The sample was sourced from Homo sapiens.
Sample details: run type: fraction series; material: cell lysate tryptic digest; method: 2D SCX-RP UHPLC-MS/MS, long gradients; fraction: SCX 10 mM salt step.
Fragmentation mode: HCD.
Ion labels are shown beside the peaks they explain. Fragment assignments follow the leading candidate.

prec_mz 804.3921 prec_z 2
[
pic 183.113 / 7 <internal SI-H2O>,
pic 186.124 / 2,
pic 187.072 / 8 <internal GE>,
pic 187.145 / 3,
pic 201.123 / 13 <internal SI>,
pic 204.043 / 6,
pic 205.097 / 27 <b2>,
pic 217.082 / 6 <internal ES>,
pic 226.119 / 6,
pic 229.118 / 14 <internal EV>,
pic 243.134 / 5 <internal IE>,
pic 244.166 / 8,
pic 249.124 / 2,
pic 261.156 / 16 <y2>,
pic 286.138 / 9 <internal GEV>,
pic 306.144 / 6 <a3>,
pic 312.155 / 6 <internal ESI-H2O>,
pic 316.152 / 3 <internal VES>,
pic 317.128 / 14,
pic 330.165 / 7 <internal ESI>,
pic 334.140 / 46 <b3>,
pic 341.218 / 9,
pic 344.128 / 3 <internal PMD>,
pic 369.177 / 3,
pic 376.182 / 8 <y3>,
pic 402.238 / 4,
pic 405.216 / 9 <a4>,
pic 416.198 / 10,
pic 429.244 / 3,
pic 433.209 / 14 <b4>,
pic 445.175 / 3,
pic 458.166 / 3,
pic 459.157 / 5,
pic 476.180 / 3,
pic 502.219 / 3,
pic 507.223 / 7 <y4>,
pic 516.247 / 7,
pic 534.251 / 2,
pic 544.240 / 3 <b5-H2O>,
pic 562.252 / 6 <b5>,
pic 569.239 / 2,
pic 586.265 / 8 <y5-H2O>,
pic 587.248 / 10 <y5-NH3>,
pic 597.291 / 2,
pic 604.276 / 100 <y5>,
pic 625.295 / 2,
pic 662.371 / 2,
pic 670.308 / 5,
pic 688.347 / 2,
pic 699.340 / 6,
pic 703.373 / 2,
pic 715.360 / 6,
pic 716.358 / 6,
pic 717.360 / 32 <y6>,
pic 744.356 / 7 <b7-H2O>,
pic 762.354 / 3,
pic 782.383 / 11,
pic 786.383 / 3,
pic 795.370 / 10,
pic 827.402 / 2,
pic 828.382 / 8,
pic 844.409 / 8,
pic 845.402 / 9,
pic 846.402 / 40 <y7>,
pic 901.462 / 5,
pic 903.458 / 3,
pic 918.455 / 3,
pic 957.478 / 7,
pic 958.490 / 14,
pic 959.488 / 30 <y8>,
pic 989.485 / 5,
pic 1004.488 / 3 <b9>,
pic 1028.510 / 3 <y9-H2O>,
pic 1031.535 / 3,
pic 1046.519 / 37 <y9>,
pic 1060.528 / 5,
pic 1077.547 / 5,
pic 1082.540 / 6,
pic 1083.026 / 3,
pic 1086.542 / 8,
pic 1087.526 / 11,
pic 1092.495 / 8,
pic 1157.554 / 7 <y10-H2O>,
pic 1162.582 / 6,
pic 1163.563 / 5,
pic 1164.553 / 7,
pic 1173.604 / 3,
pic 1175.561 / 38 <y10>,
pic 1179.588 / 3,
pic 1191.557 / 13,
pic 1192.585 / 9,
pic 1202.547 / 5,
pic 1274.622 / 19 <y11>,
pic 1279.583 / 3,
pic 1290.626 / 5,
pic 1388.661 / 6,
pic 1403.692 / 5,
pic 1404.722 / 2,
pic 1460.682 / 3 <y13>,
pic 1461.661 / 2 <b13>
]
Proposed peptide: FGEVESIELPMDNK - 0.99
Mods: none; Molecular formula: C70H110N16O25S; Protein's organism: Homo sapiens; Residues whose order the peaks leave open: none